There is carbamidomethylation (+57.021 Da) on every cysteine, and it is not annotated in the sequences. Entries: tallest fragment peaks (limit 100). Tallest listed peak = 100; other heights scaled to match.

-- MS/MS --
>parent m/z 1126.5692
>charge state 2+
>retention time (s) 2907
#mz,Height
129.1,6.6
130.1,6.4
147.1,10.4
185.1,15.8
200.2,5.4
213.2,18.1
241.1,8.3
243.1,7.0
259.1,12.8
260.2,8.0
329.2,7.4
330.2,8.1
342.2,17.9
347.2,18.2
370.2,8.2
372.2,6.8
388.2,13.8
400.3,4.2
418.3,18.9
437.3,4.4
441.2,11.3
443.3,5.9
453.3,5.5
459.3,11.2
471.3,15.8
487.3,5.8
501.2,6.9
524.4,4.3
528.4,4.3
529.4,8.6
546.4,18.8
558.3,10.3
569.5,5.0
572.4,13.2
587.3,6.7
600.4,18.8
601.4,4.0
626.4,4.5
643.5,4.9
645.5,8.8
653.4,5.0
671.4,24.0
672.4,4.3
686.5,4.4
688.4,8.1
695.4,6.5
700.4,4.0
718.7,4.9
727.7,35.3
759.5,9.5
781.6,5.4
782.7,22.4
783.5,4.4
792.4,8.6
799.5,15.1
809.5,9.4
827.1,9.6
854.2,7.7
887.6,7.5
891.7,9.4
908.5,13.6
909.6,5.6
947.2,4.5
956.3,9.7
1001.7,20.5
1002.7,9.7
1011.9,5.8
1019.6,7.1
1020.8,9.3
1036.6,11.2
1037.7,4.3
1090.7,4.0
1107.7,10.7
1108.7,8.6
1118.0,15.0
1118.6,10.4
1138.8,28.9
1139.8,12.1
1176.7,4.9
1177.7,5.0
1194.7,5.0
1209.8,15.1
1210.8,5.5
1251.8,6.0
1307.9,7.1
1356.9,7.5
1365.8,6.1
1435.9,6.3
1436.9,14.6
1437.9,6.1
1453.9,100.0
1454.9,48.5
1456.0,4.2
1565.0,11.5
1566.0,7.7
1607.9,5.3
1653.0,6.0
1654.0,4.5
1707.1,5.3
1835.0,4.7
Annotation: 147.1 = y1 +K; 347.2 = y3 +SL; 418.3 = y4 +A; 546.4 = y5 +Q; 645.5 = y6 +V; 759.5 = y7 +N; 887.6 = y8 +Q; 1001.7 = y9 +N; 1138.8 = y10 +H; 1209.8 = y11 +A; 1356.9 = y12 +F; 1453.9 = y13 +P; 727.7 = y13^2; 1653.0 = y15 +AQ; 827.1 = y15^2; 891.7 = y16^2 +E; 956.3 = y17^2 +E; 1020.8 = y18^2 +E; 213.2 = b2 +VI; 342.2 = b3 +E; 471.3 = b4 +E; 600.4 = b5 +E; 671.4 = b6 +A; 799.5 = b7 +Q; 1251.8 = b11; 1365.8 = b12 +N; 1607.9 = b14 +QN; 1835.0 = b16 +VQ; 129.1 = y1-H2O; 330.2 = y3-NH3; 400.3 = y4-H2O; 528.4 = y5-H2O; 529.4 = y5-NH3; 1435.9 = y13-H2O; 1436.9 = y13-NH3; 453.3 = b4-H2O; 653.4 = b6-H2O; 781.6 = b7-H2O; 185.1 = a2; 443.3 = a4; 572.4 = a5; 643.5 = a6; 1118.0 = p-H2O^2; 601.4 = b5 13C; 672.4 = b6 13C; 1002.7 = y9 13C; 1139.8 = y10 13C; 1210.8 = y11 13C; 1437.9 = y13-NH3 13C; 1454.9 = y13 13C; 1654.0 = y15 13C
Ranking:
1. VIEEEAQPFAHNQNVQASLK: 99%
Modified residues: none
Monoisotopic mass: 2251.1233 Da
Mass error: +0.2 ppm
Share of listed intensity explained: 65%
Bond coverage: 17 of 19
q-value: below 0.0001
Stretches of unproven order: V1-I2, S18-L19

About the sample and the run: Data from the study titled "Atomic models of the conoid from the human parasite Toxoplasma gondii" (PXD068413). The sample originates from Toxoplasma gondii. Cleavage enzyme: trypsin. The experiment used Orbitrap Eclipse as its mass spectrometer. Fragment tolerance: 0.5 m/z.